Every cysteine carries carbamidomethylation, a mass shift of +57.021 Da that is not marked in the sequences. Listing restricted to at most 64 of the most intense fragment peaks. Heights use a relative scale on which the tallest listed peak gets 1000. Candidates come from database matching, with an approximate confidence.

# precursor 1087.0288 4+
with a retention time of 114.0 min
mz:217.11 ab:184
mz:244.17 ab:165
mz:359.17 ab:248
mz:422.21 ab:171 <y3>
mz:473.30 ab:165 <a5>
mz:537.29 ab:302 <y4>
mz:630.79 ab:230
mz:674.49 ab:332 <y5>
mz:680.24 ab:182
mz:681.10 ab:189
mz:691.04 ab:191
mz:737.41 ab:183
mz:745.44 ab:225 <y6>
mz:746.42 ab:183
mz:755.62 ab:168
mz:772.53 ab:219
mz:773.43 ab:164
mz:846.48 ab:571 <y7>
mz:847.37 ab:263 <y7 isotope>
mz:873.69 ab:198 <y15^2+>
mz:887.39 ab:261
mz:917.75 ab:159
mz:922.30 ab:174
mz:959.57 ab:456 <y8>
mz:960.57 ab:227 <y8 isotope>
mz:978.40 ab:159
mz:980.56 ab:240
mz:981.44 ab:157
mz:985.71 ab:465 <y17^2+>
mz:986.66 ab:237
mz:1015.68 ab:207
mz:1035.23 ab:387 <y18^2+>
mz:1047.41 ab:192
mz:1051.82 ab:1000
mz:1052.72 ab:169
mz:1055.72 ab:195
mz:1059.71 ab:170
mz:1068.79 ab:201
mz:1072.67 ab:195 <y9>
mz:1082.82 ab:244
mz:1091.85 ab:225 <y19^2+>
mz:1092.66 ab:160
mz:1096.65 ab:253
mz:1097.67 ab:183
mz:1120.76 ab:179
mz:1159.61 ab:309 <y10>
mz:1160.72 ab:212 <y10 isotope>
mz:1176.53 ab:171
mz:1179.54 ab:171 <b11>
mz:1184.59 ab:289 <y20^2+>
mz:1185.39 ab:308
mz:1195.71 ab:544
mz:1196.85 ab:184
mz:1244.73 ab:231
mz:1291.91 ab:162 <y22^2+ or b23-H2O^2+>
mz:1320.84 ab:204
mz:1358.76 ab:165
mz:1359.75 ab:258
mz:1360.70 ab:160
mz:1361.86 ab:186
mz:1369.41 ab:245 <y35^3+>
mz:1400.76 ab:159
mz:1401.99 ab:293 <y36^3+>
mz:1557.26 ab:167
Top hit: AAPFNNWLDGAVEDLQDVWLVHSVEETQSLLTAHDQFK + a sodium ion in place of a proton (+21.982 Da) (site open)
How sure: 90%

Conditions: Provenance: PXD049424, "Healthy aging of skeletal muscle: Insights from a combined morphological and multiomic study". Sample organism: Homo sapiens. The sample: material: skeletal muscle biopsy; clinical group: healthy (no neuromuscular disorder); extract: whole tissue protein lysate, tryptic digest. The protease used was trypsin. Note that the data were acquired on Orbitrap Fusion Lumos with HCD fragmentation. The fragment scans are low resolution (about ±0.5 m/z).